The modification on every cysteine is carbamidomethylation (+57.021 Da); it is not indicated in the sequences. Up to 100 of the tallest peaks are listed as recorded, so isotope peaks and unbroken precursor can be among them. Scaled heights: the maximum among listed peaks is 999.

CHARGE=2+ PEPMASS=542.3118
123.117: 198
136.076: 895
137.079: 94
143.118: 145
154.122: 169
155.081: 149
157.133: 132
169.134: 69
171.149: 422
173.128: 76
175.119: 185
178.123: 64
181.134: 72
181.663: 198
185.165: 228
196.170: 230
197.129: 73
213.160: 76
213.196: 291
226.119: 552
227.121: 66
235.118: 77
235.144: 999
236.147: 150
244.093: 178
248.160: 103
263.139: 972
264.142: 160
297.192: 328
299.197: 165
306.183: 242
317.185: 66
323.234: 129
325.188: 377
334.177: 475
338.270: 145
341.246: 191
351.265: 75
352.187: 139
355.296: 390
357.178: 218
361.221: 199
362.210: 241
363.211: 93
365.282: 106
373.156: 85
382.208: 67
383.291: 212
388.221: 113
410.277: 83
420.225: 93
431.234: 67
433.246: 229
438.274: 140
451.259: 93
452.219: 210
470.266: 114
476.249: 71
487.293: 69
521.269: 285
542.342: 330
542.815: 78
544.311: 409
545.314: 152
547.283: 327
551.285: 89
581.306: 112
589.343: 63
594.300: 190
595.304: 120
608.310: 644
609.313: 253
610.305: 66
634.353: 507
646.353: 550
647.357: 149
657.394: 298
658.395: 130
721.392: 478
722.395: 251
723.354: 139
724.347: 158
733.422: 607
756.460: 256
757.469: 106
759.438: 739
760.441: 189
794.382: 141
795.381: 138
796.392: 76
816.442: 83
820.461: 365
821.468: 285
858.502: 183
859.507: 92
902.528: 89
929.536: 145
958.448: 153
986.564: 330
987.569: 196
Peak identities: 155.081 [b2], 175.119 [y1], 226.119 [b3], 227.121 [b3 isotope], 297.192 [a4], 325.188 [b4], 361.221 [y3], 410.277 [a5], 438.274 [b5], 476.249 [y4], 547.283 [y5], 646.353 [y6], 647.357 [y6 isotope], 759.438 [y7], 760.441 [y7 isotope], 858.502 [y8], 859.507 [y8 isotope], 929.536 [y9], 986.564 [y10], 987.569 [y10 isotope]
First choice: PGAVLVADSVR
Match probability: 0.99
Modifications: none
Bond coverage: 9 of 10
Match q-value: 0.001
Taxon: Mycobacterium tuberculosis
Precursor neutral mass: 1082.609 Da

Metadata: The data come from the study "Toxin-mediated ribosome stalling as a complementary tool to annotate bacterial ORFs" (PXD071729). The sample analysed here came from Mycobacterium tuberculosis H37Rv. Proteins were proteolysed with trypsin. The mass spectrometer used for acquisition was Orbitrap Eclipse.